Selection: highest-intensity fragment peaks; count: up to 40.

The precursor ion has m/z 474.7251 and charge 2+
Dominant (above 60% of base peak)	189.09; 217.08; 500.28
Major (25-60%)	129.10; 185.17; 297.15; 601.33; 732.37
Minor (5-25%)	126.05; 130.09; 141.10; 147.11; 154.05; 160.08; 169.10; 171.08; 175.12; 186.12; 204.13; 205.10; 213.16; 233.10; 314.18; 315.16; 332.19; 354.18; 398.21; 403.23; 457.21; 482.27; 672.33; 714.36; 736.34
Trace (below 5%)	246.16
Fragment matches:
129.10 y1-18
130.09 y1-17
141.10 int(PA-28)
147.11 y1
169.10 int(PA)
186.12 y2-18
189.09 a2
204.13 y2
205.10 int(MT-28)
217.08 b2
233.10 int(MT)
297.15 int(PAQ)
314.18 y3-18
315.16 y3-17
332.19 y3
354.18 int(PAQG)
403.23 y4
500.28 y5
601.33 y6
714.36 y7-18
732.37 y7
Potential peptides:
  SEMTPAQGK, probability 99%
Mods: none; Formula: C38H65N11O15S; Calculated mass: 947.4382 Da; Cleavages seen: 7 of 8; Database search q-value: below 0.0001; Species: Rattus norvegicus; Neutral mass: 947.436 Da; Order taken from the database: S1-E2

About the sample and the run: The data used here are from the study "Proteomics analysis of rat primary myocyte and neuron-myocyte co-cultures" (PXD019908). Derived from Rattus norvegicus. Cell lysates run briefly into SDS-PAGE, in-gel reduction, alkylation and trypsin digestion; nanoLC on 50 cm C18 column with 2 h gradient, Q Exactive label-free DDA. Cleavage enzyme: trypsin. Tandem mass spectra were obtained on Q Exactive.